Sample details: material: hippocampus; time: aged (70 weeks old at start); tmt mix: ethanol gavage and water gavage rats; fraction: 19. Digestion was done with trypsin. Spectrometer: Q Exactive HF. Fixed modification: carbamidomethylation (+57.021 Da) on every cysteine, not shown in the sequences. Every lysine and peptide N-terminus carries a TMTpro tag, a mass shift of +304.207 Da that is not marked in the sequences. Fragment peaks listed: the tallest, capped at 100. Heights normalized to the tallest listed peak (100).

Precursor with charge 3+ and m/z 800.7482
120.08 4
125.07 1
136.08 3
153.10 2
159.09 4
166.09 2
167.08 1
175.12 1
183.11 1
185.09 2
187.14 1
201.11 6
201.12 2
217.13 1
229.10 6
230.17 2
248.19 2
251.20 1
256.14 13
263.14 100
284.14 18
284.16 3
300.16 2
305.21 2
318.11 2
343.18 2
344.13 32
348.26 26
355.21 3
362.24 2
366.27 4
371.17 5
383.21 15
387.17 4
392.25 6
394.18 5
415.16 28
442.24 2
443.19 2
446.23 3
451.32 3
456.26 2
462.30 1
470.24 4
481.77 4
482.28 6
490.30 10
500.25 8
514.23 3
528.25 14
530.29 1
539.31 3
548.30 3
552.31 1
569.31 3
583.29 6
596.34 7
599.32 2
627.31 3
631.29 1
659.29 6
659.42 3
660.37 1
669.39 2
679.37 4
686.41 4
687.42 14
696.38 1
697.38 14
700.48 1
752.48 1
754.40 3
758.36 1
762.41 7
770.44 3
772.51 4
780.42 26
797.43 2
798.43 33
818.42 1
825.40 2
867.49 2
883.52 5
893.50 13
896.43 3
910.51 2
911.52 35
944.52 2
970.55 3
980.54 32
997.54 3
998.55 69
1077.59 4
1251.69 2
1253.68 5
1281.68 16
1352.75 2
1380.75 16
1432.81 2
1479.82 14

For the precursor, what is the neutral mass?
In daltons, 2399.223, from (m/z − 1.00728) × 3.

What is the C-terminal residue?
That is phenylalanine (F).

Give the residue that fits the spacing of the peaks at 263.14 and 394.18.
Subtraction gives 131.04, which matches the residue mass of methionine (M) (131.04).

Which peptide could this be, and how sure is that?
SFGTTISPWVVPMDALMPF [very strong, 99%]

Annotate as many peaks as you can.
120.08 (imm F); 159.09 (imm W); 166.09 (y1); 167.08 (SP-H2O internal); 183.11 (IS-H2O internal); 185.09 (SP internal); 201.11 (PM-CO internal); 201.12 (IS internal); 229.10 (PM internal); 256.14 (PW-CO internal); 263.14 (y2); 284.14 (PW internal); 300.16 (DAL internal); 305.21 (cleaved tag); 318.11 (MDA internal); 344.13 (PMD internal); 371.17 (SPW internal); 383.21 (PWV internal); 392.25 (b1); 394.18 (y3); 415.16 (PMDA internal); 443.19 (VPMD internal); 470.24 (SPWV internal); 482.28 (PWVV internal); 528.25 (PMDAL internal); 539.31 (b2); 596.34 (b3); 659.29 (PMDALM internal); 669.39 (a4); 679.37 (b4-H2O); 697.38 (b4); 770.44 (a5); 780.42 (b5-H2O); 798.43 (b5); 883.52 (a6); 893.50 (b6-H2O); 911.52 (b6); 970.55 (a7); 980.54 (b7-H2O); 998.55 (b7); 1077.59 (b8-H2O); 1253.68 (a9); 1281.68 (b9); 1352.75 (a10); 1380.75 (b10); 1479.82 (b11)

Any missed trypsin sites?
No missed sites.

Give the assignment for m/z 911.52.
Assignment for m/z 911.52: b6, i.e. the first 6 residues (SFGTTI), charge 1+.

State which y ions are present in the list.
y1, y2 and y3.